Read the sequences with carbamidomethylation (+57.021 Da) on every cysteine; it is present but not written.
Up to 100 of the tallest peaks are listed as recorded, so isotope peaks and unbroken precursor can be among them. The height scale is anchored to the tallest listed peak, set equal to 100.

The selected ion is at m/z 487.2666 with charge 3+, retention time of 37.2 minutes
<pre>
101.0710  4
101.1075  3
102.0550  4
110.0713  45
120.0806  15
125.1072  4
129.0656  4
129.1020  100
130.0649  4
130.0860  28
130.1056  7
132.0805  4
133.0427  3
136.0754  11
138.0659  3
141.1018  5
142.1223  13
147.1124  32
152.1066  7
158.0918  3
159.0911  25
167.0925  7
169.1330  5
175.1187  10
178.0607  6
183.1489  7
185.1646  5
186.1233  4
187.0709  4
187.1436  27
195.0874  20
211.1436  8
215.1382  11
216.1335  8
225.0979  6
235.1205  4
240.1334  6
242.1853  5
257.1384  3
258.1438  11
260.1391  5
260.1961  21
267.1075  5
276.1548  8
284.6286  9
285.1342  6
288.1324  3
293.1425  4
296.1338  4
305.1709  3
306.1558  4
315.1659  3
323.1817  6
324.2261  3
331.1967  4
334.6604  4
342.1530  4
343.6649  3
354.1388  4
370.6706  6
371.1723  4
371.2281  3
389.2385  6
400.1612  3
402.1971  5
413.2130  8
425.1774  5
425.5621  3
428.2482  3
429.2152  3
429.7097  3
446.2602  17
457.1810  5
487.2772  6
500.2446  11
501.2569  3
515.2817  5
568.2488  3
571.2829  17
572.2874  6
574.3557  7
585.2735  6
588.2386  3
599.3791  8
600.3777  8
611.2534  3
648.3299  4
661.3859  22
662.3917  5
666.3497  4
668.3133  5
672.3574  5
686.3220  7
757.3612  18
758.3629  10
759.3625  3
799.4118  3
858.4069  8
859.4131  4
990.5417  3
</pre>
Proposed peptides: {"KGHFDTLSKGELK": 0.99}
Chemical formula: C65H106N18O20; Calculated mass: 1458.7831 Da; Matched intensity: 49%; Bonds covered: 12 of 12; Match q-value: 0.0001; From protein: Protein S100-A12 (S100A12, P80511); Protein positions: 22-34; Organism: Homo sapiens
Peaks accounted for: 101.1075 a1, 102.0550 imm. E, 110.0713 imm. H, 120.0806 imm. F, 129.1020 y1-H2O, 130.0860 y1-NH3, 130.1056 y1-H2O iso1, 147.1124 y1, 186.1233 b2, 242.1853 y2-H2O, 260.1961 y2, 284.6286 b5-NH3²⁺, 293.1425 b5²⁺, 305.1709 b3-H2O, 306.1558 b3-NH3, 315.1659 KGE internal, 323.1817 b3, 331.1967 y6²⁺, 334.6604 b6-H2O²⁺, 342.1530 GHF internal, 343.6649 b6²⁺, 371.2281 y3-H2O, 389.2385 y3, 400.1612 HFD internal, 402.1971 SKGE internal, 425.5621 y11³⁺, 428.2482 y4-H2O, 446.2602 y4, 457.1810 GHFD internal, 568.2488 b5-NH3, 574.3557 y5, 585.2735 b5, 661.3859 y6, 662.3917 y6 iso1, 666.3497 y12²⁺, 668.3133 b6-H2O, 686.3220 b6, 799.4118 b7, 990.5417 y9
Another precursor seems to contribute: LTWASHEK, 2+, precursor 486.25. Ions: 215.1382 b2, 276.1548 y2, 413.2130 y3, 500.2446 y4, 571.2829 y5, 757.3612 y6, 858.4069 y7

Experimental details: Organisms in this study: Mycobacterium tuberculosis and Homo sapiens. Sample details: extract: FASP tryptic digest. The digest was prepared with trypsin. Acquisition details: instrument Q Exactive, fragmentation HCD.